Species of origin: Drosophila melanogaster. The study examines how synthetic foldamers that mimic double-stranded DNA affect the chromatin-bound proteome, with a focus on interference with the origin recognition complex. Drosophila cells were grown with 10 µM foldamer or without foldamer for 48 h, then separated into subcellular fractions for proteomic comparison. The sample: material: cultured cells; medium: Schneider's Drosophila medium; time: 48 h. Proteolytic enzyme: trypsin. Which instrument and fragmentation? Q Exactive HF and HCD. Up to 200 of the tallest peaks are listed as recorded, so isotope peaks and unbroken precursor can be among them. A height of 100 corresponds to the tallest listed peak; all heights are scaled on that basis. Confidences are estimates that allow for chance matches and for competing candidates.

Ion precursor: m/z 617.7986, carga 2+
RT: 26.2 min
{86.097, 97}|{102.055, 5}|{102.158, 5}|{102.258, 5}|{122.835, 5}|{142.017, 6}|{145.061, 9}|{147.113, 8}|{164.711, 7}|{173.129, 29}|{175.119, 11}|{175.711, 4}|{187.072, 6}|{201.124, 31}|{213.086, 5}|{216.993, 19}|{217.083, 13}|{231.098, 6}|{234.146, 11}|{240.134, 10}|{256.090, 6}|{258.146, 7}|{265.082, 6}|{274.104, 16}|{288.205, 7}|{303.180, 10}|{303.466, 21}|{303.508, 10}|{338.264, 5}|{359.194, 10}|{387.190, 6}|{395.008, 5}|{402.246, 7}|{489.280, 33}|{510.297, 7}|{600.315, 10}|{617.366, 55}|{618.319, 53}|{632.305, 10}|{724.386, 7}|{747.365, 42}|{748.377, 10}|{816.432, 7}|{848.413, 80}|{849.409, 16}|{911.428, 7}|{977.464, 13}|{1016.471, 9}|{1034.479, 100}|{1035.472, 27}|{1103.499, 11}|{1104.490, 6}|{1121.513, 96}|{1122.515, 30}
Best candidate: ISGETEESVQR [0.99]
Theoretical neutral mass: 1233.5837 Da | Cleavages seen: 9 of 10 | Organism: Drosophila melanogaster | Stretches of unproven order: none
Peak assignments:
86.097: imm L/I
102.055: imm E
145.061: int. SG
173.129: a2
175.119: y1
187.072: int. GE
201.124: b2
213.086: int. ET-H2O
217.083: int. ES
231.098: int. ET
240.134: b3-H2O
258.146: b3
274.104: int. SGE
303.180: y2
359.194: a4
387.190: b4
402.246: y3
489.280: y4
600.315: y5-H2O
747.365: y6
848.413: y7
849.409: y7 iso1
977.464: y8
1016.471: y9-H2O
1034.479: y9
1103.499: y10-H2O
1121.513: y10
1122.515: y10 iso1